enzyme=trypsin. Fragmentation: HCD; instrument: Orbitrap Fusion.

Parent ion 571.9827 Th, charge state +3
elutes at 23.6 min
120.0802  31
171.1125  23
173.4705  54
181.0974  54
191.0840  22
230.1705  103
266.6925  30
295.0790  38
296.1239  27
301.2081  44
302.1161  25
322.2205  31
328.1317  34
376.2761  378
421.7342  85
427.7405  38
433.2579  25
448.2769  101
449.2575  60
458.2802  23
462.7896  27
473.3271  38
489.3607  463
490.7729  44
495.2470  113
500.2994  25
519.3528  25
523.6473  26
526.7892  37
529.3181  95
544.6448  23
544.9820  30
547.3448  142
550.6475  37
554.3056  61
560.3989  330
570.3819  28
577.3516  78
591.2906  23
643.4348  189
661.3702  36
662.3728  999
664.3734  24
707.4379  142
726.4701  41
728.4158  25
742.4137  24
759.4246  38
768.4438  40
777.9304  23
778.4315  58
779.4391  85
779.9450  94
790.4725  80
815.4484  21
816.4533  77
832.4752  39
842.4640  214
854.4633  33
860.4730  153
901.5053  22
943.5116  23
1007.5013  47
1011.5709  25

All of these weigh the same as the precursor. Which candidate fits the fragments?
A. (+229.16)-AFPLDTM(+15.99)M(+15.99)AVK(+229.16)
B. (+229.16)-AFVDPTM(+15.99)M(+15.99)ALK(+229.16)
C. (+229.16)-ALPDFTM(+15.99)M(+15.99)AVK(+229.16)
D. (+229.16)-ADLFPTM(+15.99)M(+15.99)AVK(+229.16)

B

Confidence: confident, 99%
Annotation: immonium F (120.08) | whole tag (230.17) | internal M(+15.99)M(+15.99) (295.08) | b1 (301.21) | y1 (376.28) | y5(2+) (427.74) | b2 (448.28) | y2 (489.36) | a3 (519.35) | y7(2+) (526.79) | b3 (547.34) | prec-64(3+) (550.65) | y3 (560.40) | y4-64 (643.43) | b4 (662.37) | y4 (707.44) | b5 (759.42) | y5-64 (790.47) | a6 (832.48) | b6-18 (842.46) | y5 (854.46) | b6 (860.47) | b7-64 (943.51) | b7 (1007.50)